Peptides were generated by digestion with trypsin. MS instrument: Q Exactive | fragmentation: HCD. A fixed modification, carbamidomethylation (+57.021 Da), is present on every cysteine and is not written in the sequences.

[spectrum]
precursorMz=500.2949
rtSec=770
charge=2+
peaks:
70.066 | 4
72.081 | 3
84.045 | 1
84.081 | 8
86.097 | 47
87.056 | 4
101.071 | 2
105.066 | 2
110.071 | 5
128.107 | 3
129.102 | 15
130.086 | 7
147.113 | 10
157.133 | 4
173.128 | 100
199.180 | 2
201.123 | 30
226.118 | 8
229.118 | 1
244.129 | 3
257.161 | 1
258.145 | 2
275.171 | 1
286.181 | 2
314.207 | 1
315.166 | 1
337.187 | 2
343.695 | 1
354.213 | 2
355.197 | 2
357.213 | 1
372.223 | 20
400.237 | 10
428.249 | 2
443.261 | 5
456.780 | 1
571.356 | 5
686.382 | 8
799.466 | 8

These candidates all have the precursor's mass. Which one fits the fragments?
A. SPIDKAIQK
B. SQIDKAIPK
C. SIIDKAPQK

Choice C, SIIDKAPQK.

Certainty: confident, 99%
Matched peaks: 147.11 y1 +K | 275.17 y2 +Q | 372.22 y3 +P | 443.26 y4 +A | 571.36 y5 +K | 286.18 y5^2 | 686.38 y6 +D | 343.70 y6^2 | 799.47 y7 +I | 400.24 y7^2 | 456.78 y8^2 +I | 201.12 b2 +SI | 314.21 b3 +I | 129.10 y1-H2O | 130.09 y1-NH3 | 257.16 y2-H2O | 258.15 y2-NH3 | 354.21 y3-H2O | 355.20 y3-NH3 | 173.13 a2 | 226.12 int(PQ) | 229.12 int(ID) | 244.13 int(DK) | 315.17 int(DKA) | 357.21 int(IDK) | 428.25 int(IDKA) | 70.07 imm. P | 84.05 imm. Q-NH3 | 84.08 imm. K-NH3 | 86.10 imm. L/I | 101.07 imm. Q